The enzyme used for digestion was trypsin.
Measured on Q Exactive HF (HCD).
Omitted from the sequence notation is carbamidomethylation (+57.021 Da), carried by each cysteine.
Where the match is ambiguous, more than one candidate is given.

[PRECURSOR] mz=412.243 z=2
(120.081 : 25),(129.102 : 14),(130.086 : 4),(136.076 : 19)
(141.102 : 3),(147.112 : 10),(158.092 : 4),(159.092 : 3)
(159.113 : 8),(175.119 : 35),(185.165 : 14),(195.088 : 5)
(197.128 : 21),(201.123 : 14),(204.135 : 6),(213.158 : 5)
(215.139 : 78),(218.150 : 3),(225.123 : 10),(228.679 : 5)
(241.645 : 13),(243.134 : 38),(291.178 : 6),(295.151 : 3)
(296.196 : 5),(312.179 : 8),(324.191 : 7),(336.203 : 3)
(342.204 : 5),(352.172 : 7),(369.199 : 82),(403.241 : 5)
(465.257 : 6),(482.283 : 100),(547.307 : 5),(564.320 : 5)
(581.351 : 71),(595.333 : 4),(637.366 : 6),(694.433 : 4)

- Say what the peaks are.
  y1 (175.12), y2 (312.18), y3 (369.20), y4 (482.28), y4²⁺ (241.65), y5 (581.35), y5²⁺ (291.18), y6 (694.43), b2 (243.13), b3 (342.20), y1-NH3 (158.09), y2-NH3 (295.15), y3-NH3 (352.17), y4-NH3 (465.26), y5-NH3 (564.32), b2-H2O (225.12), b3-H2O (324.19), a2 (215.14), precursor-H2O²⁺ (403.24), int LV-CO (185.17), int GH (195.09), int LV (213.16)

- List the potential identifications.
  ELVLGHR
Confidence: near certain